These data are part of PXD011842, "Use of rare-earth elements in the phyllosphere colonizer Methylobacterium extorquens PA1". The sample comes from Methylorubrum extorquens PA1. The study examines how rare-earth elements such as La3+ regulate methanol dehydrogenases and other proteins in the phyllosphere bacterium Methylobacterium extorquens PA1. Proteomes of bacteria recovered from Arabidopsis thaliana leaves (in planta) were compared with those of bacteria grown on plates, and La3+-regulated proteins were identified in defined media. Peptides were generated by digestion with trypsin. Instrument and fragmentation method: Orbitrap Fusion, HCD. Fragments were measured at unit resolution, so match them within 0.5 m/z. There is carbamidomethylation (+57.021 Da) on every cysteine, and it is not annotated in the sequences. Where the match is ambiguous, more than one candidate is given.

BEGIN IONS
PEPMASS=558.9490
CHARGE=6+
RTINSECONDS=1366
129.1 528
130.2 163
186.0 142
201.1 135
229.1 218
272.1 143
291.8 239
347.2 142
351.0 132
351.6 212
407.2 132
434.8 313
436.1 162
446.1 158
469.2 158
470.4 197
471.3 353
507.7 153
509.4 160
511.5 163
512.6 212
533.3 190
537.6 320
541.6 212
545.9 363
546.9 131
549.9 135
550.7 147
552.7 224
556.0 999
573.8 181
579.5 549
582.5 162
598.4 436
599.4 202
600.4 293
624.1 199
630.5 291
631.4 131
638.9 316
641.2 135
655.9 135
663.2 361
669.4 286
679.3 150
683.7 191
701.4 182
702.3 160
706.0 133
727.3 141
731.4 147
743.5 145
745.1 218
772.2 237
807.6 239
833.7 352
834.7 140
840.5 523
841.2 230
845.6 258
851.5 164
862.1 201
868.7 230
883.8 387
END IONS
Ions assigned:
471.3  y4
600.4  y5
701.4  y6
537.6  y10^2
807.6  y15^2
469.2  b5
598.4  b6
669.4  b7
868.7  b17^2
579.5  b17^3
840.5  b25^3
883.8  b26^3
129.1  a1 or y1-H2O
599.4  b6 isotope
Candidate: RPGASEAKPVRGAEEEAASERPGGEETEARPK (secure, 99%)
Mods: none
Precursor mass error: +1.5 ppm
Cleavages seen: 9 of 31
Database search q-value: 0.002
Taxon: Methylorubrum extorquens
Order not fixed by the main ion series: R1-S5, K8-A17, A18-P22, G23-E25, A29-K32